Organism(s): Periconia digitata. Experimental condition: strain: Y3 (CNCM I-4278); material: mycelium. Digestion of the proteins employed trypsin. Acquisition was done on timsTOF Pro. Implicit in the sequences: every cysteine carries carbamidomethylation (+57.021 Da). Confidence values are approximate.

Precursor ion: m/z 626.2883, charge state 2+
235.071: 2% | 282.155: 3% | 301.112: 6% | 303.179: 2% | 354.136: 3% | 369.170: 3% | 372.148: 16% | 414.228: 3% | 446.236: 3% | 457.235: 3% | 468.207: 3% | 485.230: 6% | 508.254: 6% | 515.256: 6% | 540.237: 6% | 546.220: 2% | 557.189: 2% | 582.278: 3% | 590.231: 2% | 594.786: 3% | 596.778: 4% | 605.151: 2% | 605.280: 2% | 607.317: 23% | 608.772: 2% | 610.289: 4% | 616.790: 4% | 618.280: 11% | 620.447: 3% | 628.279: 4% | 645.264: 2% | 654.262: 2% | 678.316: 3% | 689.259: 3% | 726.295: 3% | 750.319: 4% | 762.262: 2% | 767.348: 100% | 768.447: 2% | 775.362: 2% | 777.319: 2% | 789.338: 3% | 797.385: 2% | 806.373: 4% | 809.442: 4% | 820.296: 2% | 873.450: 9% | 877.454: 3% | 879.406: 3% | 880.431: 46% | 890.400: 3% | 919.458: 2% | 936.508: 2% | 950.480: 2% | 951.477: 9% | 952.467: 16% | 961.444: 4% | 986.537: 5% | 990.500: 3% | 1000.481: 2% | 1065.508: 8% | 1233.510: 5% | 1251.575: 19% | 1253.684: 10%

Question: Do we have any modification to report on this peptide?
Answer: No, nothing to report.

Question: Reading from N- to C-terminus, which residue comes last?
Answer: Arginine, written R.

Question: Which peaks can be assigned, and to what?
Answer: b3 at 301.112; b4-18 at 354.136; b4 at 372.148; a5 at 457.235; b5-17 at 468.207; b5 at 485.230; y4 at 508.254; y5 at 607.317; b6 at 645.264; y6-17 at 750.319; y6 at 767.348; y7 at 880.431; y8 at 951.477; y9 at 1065.508; precursor at 1251.575

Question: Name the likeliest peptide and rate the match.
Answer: ADNAICVFGER - 99%

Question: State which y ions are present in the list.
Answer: y4, y5, y6, y7, y8 and y9.

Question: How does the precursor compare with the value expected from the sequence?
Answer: Error -7.4 ppm vs. calculated m/z 626.2930.

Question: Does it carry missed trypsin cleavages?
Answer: Missed cleavages: none.